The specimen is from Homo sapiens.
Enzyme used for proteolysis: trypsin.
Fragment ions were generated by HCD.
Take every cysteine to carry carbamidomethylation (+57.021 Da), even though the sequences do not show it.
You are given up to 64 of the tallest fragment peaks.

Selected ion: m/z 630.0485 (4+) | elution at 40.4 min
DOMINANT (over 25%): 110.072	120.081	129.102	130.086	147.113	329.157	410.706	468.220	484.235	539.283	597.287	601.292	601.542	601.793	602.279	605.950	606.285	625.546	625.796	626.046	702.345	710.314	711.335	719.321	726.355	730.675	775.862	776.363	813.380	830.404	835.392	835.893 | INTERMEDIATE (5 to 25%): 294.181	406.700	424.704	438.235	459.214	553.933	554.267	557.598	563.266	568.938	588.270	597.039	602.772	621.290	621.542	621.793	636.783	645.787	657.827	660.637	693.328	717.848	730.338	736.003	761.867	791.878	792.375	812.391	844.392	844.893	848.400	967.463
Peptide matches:
* N[Deamidated]GRPPTSHSMHSFLHQYTGSFK - 0.99
Modifications: deamidation on N1; Chemical formula: C111H161N33O33S; Precursor error: -0.3 ppm; Source protein: Cyclin-dependent kinase 17 (CDK17, Q00537)
Peaks accounted for: 147.113 -> y1 | 294.181 -> y2 | 438.235 -> y4 | 539.283 -> y5 | 702.345 -> y6 | 830.404 -> y7 | 967.463 -> y8 | 484.235 -> y8++ | 657.827 -> y11++ | 726.355 -> y12++ | 791.878 -> y13++ | 835.392 -> y14++ | 601.292 -> y21++++ | 329.157 -> b3 | 711.335 -> b7 | 848.400 -> b8 | 424.704 -> b8++ | 468.220 -> b9++ | 645.787 -> b12++ | 719.321 -> b13++ | 775.862 -> b14++ | 844.392 -> b15++ | 563.266 -> b15+++ | 605.950 -> b16+++ | 129.102 -> y1-H2O | 130.086 -> y1-NH3 | 812.391 -> y7-H2O | 813.380 -> y7-NH3 | 406.700 -> y7-H2O++ | 717.848 -> y12-NH3++ | 693.328 -> b7-H2O | 459.214 -> b9-H2O++ | 636.783 -> b12-H2O++ | 710.314 -> b13-H2O++ | 625.546 -> prec-H2O++++ | 625.796 -> prec-NH3++++ | 110.072 -> Imm-H | 120.081 -> Imm-F | 601.542 -> y21++++ M+1 | 601.793 -> y21++++ M+2 | 606.285 -> b16+++ M+1 | 626.046 -> prec-NH3++++ M+1 | 776.363 -> b14++ M+1 | 792.375 -> y13++ M+1 | 835.893 -> y14++ M+1 | 844.893 -> b15++ M+1